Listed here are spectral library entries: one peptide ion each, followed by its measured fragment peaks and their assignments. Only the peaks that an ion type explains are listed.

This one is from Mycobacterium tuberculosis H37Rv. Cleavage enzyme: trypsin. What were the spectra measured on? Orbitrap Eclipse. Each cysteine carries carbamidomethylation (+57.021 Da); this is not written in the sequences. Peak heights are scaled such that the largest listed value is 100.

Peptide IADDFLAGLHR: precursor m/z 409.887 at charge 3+
110.071	7 = Imm-H
120.081	44 = Imm-F
157.133	15 = a2
158.093	3 = y1-NH3
159.076	5 = internal-AD-CO
175.119	24 = y1
185.129	7 = b2
187.072	9 = internal-AD
203.066	4 = internal-DD-CO
231.061	7 = internal-DD
233.165	8 = internal-FL-CO
235.108	15 = internal-DF-CO
241.645	4 = y4++
261.160	4 = internal-FL
263.103	6 = internal-DF
277.165	3 = y5++
295.151	8 = y2-NH3
300.155	3 = b3
302.099	35 = internal-ADD
308.173	2 = internal-GLH
312.178	14 = y2
333.707	3 = y6++
376.187	3 = internal-DFL
378.130	13 = internal-DDF
379.210	3 = internal-AGLH
415.183	4 = b4
425.263	5 = y3
449.167	6 = internal-ADDF
465.257	5 = y4-NH3
482.284	56 = y4
491.214	2 = internal-DDFL
534.257	5 = a5
536.295	8 = y5-NH3
553.321	100 = y5
562.253	4 = b5
649.383	3 = y6-NH3
666.405	46 = y6
813.471	13 = y7
928.496	9 = y8
Posterior probability: 0.99

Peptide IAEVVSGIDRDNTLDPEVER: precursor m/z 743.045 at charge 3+
157.133	15 = a2
175.118	11 = y1
185.128	27 = b2
201.087	7 = internal-AE
300.155	7 = internal-AEV
314.171	30 = b3
385.245	7 = a4
399.222	5 = internal-AEVV
403.231	5 = y3
413.240	14 = b4
629.326	100 = y5
672.333	6 = y11++
729.848	5 = y12++
733.871	8 = b14-NH3++
814.899	24 = y14++
849.904	5 = y15-NH3++
857.448	65 = y7
858.423	80 = y15++
898.945	4 = y16-H2O++
907.949	70 = y16++
957.496	32 = y17++
1013.000	5 = y18-H2O++
1022.007	29 = y18++
Posterior probability: 0.99

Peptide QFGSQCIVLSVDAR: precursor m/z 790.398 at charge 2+
120.081	31 = Imm-F
175.118	52 = y1
246.156	85 = y2
248.140	32 = a2
259.109	23 = b2-NH3
361.186	16 = y3
547.285	56 = y5
660.368	56 = y6
691.247	25 = b6-NH3
759.435	88 = y7
781.391	100 = p-H2O++
872.523	30 = y8
902.417	17 = b8-H2O
1032.550	70 = y9
1304.654	70 = y12
Posterior probability: 0.99